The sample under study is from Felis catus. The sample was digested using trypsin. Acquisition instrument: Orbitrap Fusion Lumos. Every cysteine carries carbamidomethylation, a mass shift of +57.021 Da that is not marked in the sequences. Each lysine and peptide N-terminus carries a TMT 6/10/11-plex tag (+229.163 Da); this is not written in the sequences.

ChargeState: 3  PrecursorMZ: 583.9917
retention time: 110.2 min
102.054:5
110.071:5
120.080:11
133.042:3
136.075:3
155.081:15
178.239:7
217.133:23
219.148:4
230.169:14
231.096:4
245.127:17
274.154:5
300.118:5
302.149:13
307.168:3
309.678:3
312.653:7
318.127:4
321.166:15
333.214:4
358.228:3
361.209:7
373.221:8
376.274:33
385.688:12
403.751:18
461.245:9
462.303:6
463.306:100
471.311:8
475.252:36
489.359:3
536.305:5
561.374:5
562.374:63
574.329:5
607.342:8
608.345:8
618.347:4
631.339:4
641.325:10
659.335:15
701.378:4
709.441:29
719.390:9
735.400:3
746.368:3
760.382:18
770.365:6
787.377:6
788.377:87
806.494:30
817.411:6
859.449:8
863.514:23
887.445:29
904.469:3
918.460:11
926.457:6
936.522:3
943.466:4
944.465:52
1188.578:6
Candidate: MNPSEVGPFVSK (99%)
Formula: C73[13C]8H130N16[15N]2O22S | Monoisotopic mass: 1748.9537 Da | Mass error: -0.2 ppm | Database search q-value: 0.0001 | Organism: Felis catus | Residues the ladder does not order: P3-S4
Assignments: E immonium (102.05), F immonium (120.08), internal GP (155.08), internal PF-CO (217.13), tag ion (230.17), internal PF (245.13), internal GPF (302.15), a1 (333.21), b1 (361.21), y1 (376.27), y5++ (403.75), y2 (463.31), b2 (475.25), y3 (562.37), a4 (631.34), b4-H2O (641.33), b4 (659.34), y4 (709.44), a5 (760.38), b5-H2O (770.37), b5 (788.38), y5 (806.49), a6 (859.45), y6 (863.51), b6 (887.45), b7-H2O (926.46), b7 (944.47), b9 (1188.58)